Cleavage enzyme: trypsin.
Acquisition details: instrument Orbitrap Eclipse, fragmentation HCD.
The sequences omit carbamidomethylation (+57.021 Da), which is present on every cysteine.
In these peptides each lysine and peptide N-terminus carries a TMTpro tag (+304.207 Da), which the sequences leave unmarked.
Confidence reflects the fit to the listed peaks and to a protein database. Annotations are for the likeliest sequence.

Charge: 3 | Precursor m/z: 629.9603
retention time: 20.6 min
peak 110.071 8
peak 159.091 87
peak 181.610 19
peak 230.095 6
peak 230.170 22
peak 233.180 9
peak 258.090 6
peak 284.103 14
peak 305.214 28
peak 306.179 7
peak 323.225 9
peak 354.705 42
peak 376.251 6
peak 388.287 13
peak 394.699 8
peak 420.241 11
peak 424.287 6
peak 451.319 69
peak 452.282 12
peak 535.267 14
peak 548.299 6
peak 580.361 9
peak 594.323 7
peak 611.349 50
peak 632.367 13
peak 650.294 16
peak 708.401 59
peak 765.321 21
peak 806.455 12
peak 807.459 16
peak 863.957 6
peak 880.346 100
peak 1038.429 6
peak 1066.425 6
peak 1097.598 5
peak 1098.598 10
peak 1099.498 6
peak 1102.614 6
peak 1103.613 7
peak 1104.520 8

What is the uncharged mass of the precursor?
1886.859 Da, where the mass equals 3 times (m/z − 1.00728).

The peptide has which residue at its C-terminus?
K (lysine).

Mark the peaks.
451.319 y1 +K, 611.349 y2 +C, 306.179 y2^2, 708.401 y3 +P, 354.705 y3^2, 420.241 b1 +D, 535.267 b2 +D, 650.294 b3 +D, 765.321 b4 +D, 880.346 b5 +D, 1066.425 b6 +W, 594.323 y2-NH3, 1038.429 a6, 230.095 internal-PC-CO, 258.090 internal-PC, 159.091 W immonium, 305.214 tag ion

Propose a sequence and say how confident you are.
DDDDDWNPCK
Assignment confidence: 0.99